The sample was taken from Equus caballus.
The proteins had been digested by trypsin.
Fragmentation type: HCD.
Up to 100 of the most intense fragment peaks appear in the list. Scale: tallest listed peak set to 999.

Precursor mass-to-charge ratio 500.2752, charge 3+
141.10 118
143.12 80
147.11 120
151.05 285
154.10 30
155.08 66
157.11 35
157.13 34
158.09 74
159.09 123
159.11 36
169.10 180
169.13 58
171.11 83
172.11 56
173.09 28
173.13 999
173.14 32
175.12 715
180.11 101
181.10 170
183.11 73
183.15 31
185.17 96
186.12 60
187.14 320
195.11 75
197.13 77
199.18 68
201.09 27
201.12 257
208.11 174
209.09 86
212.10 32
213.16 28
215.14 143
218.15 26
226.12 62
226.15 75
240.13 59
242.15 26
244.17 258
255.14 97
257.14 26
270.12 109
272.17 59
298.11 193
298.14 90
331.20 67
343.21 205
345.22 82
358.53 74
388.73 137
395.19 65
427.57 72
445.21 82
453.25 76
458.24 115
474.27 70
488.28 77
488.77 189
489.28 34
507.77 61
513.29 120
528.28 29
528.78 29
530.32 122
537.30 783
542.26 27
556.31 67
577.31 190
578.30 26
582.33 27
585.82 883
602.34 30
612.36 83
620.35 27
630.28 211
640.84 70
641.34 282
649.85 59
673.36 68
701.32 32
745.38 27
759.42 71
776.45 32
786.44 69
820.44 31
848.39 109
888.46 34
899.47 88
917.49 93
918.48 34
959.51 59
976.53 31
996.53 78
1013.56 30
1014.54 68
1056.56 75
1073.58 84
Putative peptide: SLQPPAEFVGAARR
Chance of being right: 99%
Competing matches: none close
Molecular formula: C66H107N21O19
Backbone bonds with an ion: 8 of 13
From protein: 2'-5'-oligoadenylate synthase 3 (OAS3, A0A3Q2HTX9)
Location: 18-31
Taxon: Equus caballus
Residues the ladder does not order: S1-L2, F8-V9, G10-R13
Fragment matches: 175.12 (y1), 530.32 (y5), 776.45 (y7), 388.73 (y7 2+), 453.25 (y8 2+), 976.53 (y9), 488.77 (y9 2+), 1073.58 (y10), 537.30 (y10 2+), 585.82 (y11 2+), 649.85 (y12 2+), 201.12 (b2), 157.11 (y1-H2O), 158.09 (y1-NH3), 513.29 (y5-NH3), 612.36 (y6-NH3), 759.42 (y7-NH3), 888.46 (y8-NH3), 959.51 (y9-NH3), 1056.56 (y10-NH3), 528.28 (y10-H2O 2+), 528.78 (y10-NH3 2+), 577.31 (y11-NH3 2+), 640.84 (y12-H2O 2+), 641.34 (y12-NH3 2+), 183.11 (b2-H2O), 173.13 (a2), 141.10 (internal PA-CO), 169.10 (internal PA), 173.09 (internal AE-CO), 195.11 (internal PP), 201.09 (internal AE), 226.12 (internal QP), 242.15 (internal LQ), 395.19 (internal PPAE), 445.21 (internal PAEF), 542.26 (internal PPAEF)